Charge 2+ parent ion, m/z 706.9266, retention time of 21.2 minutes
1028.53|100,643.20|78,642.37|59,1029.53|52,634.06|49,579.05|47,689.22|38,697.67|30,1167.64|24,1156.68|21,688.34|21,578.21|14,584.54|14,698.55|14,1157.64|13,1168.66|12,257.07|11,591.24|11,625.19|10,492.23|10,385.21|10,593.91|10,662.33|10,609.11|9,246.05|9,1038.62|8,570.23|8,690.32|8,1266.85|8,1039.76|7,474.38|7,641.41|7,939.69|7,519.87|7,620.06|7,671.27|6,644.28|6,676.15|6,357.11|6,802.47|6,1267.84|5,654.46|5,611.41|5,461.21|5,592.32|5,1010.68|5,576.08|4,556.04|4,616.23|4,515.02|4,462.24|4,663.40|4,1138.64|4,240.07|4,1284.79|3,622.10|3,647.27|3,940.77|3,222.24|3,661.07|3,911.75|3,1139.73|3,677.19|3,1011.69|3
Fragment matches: 1028.53 -> y9, 643.20 -> y11++, 1029.53 -> y9 isotope, 634.06 -> b11++ or y11-H2O++, 579.05 -> y10++, 697.67 -> precursor-H2O++, 1167.64 -> b10, 1156.68 -> y10, 688.34 -> y6, 584.54 -> b10++, 1157.64 -> y10 isotope, 1168.66 -> b10 isotope, 257.07 -> b2, 385.21 -> b3, 246.05 -> y2, 1038.62 -> b9, 671.27 -> y6-NH3, 802.47 -> y7, 611.41 -> b5, 1138.64 -> y10-H2O, 240.07 -> b2-NH3, 1284.79 -> y11, 1139.73 -> y10-H2O isotope
Possible peptides:
- KKKPENTIVEVK | 0.99
Monoisotopic mass: 1411.8399 Da; Cleavages seen: 7 of 11; Taxon: Thermaerobacillus caldiproteolyticus; Stretches of unproven order: P4-E5, T7-V9, V11-K12

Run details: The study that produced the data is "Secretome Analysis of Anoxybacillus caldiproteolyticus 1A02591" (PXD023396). Sample organism: Thermaerobacillus caldiproteolyticus. Enzyme: trypsin. MS/MS on LTQ Orbitrap Elite, fragmentation by CID. Fragments were measured at unit resolution, so match them within 0.5 m/z.